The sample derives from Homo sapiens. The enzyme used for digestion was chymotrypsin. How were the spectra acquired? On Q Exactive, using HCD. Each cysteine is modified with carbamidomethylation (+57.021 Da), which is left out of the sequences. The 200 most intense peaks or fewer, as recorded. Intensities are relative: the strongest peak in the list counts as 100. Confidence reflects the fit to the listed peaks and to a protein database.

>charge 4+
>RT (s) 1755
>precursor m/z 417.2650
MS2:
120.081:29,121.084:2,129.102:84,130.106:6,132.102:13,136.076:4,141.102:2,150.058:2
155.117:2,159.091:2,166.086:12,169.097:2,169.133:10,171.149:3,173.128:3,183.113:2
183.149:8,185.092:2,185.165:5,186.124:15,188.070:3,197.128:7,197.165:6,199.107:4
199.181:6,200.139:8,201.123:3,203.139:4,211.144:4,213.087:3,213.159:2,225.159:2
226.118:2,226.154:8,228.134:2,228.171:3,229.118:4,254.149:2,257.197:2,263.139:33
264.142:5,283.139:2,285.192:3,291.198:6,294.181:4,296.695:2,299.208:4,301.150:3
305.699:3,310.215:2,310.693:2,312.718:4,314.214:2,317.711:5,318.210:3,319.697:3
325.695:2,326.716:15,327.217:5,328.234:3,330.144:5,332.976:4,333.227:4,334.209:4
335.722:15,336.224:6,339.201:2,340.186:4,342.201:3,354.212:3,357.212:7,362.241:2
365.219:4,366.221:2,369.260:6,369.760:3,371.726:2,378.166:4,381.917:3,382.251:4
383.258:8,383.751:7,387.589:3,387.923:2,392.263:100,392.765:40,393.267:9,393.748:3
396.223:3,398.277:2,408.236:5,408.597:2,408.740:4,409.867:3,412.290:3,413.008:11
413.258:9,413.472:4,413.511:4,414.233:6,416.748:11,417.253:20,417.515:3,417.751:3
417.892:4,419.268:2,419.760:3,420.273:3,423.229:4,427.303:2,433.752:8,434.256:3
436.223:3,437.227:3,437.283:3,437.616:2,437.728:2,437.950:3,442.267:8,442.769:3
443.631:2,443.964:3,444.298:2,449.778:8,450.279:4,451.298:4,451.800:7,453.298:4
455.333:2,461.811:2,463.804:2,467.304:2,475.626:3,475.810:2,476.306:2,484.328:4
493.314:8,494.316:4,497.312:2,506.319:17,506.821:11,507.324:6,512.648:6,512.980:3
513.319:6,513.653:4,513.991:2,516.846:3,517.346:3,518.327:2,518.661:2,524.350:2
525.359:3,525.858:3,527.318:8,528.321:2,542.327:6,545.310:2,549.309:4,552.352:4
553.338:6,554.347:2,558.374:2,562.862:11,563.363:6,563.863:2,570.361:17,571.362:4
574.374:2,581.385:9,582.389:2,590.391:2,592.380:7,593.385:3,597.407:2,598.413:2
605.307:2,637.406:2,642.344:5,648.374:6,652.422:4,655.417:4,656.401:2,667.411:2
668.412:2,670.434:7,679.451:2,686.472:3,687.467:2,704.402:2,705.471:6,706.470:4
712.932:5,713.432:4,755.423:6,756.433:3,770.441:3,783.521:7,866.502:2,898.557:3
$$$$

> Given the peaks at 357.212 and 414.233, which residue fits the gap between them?
gap=57.021; residue=glycine (G); residue mass=57.021

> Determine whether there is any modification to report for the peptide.
Nope.

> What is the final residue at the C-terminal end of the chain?
Leucine or isoleucine, L/I.

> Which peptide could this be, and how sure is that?
KLDGKLIDPKRAKAL [confident]

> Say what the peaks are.
392.263 (y7++) | 392.765 (y7++ isotope) | 506.319 (y9++) | 132.102 (y1) | 413.008 (parent-NH3++++) | 506.821 (y9++ isotope) | 562.862 (y10++) | 393.267 (y7++ 2nd isotope) | 581.385 (internal-PKRAK) | 413.258 (parent-NH3++++ isotope) | 433.752 (b8-NH3++) | 449.778 (y8++) | 442.267 (b8++) | 357.212 (b3) | 383.751 (y7-NH3++) | 783.521 (y7) | 563.363 (y10++ isotope) | 513.319 (y14+++) | 542.327 (b5) | 414.233 (b4) | 507.324 (y9++ 2nd isotope) | 712.932 (y13++) | 203.139 (y2) | 655.417 (b6) | 450.279 (y8++ isotope) | 340.186 (b3-NH3) | 713.432 (y13++ isotope) | 652.422 (internal-PKRAKA) | 513.653 (y14+++ isotope) | 199.107 (b4-NH3++) | 413.511 (parent-NH3++++ 2nd isotope) | 299.208 (internal-GKL) | 437.283 (y12+++) | 898.557 (y8) | 437.950 (y12+++ 2nd isotope) | 686.472 (y6) | 434.256 (b8-NH3++ isotope) | 412.290 (internal-GKLI) | 319.697 (b6-NH3++) | 475.626 (y13+++) | 396.223 (b4-H2O) | 442.769 (b8++ isotope) | 342.201 (internal-LID) | 301.150 (internal-DGK) | 558.374 (y5) | 668.412 (b12++) | 513.991 (y14+++ 2nd isotope) | 582.389 (internal-PKRAK isotope) | 637.406 (b6-H2O) | 437.616 (y12+++ isotope) | 497.312 (y9-H2O++) | 866.502 (b8-NH3) | 563.863 (y10++ 2nd isotope) | 225.159 (b2-NH3) | 339.201 (b3-H2O)

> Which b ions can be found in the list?
b3, b4, b5, b6, b8 and b12.

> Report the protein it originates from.
Heterogeneous nuclear ribonucleoprotein D-like (HNRNPDL, O14979), residues 212 to 226.

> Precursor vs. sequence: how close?
Calculation gives m/z 417.2648, hence an error of +0.5 ppm.